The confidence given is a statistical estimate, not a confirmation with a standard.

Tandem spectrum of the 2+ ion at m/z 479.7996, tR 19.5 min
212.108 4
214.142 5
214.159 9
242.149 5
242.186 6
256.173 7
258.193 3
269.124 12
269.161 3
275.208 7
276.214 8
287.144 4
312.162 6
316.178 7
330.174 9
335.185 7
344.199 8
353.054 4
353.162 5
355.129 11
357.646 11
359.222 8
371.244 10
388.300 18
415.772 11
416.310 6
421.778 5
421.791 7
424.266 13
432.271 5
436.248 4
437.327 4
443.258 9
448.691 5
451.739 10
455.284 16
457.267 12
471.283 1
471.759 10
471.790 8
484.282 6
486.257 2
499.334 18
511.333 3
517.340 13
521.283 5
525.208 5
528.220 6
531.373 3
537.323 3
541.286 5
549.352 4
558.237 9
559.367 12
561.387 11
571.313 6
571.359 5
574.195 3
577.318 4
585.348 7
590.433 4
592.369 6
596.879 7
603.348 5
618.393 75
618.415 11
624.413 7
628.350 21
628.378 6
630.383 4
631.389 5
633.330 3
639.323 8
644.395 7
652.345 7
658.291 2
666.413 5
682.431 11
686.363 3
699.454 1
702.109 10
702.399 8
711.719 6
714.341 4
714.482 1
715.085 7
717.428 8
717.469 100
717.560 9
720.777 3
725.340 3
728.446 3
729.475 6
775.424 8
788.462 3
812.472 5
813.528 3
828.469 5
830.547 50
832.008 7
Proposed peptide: (cam)-ALVTELKK [probable]
Modifications: carbamidomethylation on the N-terminus
Molecular formula: C43H79N11O13
Intensity explained: 22%
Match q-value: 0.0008
From protein: Chaperonin 60 subunit beta 1, chloroplastic (CPN60B1, P21240)
Location: 181-188
Residues the ladder does not order: none
Peak annotations:
214.159,a2+
242.149,b2+
275.208,y2+
359.222,y6++
415.772,y7++
471.283,p-NH3++
517.340,y4+
571.313,b5+
618.393,y5+
812.472,b7+
830.547,y7+

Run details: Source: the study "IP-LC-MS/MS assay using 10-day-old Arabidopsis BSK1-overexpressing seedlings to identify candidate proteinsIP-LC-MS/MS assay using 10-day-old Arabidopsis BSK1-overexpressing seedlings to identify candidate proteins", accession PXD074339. Species of origin: Arabidopsis thaliana. Conditions of this sample: material: seedlings; time: 10 days; extract: anti-GFP immunoprecipitation. The peptides come from proteins digested with trypsin. Acquisition details: instrument timsTOF Pro, fragmentation CID.